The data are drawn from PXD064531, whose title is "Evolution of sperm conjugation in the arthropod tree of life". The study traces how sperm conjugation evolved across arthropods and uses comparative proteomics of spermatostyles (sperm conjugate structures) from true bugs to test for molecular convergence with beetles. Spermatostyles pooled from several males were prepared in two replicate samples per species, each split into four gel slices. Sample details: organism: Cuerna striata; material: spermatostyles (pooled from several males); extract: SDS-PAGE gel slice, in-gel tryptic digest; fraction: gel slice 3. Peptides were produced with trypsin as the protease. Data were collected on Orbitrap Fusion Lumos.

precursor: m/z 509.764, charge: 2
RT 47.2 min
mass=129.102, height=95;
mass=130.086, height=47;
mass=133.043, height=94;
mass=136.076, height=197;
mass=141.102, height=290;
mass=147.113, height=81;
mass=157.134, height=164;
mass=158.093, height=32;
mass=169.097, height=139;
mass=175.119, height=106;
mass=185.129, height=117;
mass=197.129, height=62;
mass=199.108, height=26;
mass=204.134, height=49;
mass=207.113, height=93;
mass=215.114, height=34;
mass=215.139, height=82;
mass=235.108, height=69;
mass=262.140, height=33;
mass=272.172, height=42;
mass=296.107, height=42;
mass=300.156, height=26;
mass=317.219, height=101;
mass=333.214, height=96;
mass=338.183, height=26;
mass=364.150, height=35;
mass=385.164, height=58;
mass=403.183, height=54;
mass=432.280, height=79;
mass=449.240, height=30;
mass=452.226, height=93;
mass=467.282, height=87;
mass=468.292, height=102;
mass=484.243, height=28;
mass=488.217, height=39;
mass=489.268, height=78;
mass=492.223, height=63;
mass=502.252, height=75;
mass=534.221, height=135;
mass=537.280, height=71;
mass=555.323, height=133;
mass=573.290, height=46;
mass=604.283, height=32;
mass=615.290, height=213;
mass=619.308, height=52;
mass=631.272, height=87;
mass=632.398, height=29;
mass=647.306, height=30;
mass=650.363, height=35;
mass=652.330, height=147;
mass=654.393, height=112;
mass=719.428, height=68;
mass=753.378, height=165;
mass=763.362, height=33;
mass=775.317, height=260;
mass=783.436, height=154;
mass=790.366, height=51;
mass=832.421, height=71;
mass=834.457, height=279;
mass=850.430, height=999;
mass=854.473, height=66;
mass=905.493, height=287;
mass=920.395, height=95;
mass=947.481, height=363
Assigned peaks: 147.113: y1+ +K, 204.134: y2+ +G, 317.219: y3+ +L, 489.268: y5+ +GD, 652.330: y6+ +Y, 753.378: y7+ +T, 850.430: y8+ +P, 947.481: y9+ +P, 169.097: b2+ +AP, 129.102: y1-H2O+, 130.086: y1-NH3+, 832.421: y8-H2O+, 141.102: a2+, 534.221: int(PTYGD), 631.272: int(PPTYGD), 647.306: int(PTYGDL), 136.076: imm(Y)
Call: APPTYGDLGK, probability 0.99
Modifications: none; Formula: C46H71N11O15; Calculated mass: 1017.5131 Da; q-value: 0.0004; Protein match: Uncharacterized protein (g.21870, A0A1B6G7T5); Position in protein: 2-11; Residues the ladder does not order: G6-D7
Likely interfering peptide: IADSSIVVSK (2+), giving 185.129: b2+, 300.156: b3+, 333.214: y3+, 432.280: y4+, 632.398: y6+, 719.428: y7+, 834.457: y8+, 905.493: y9+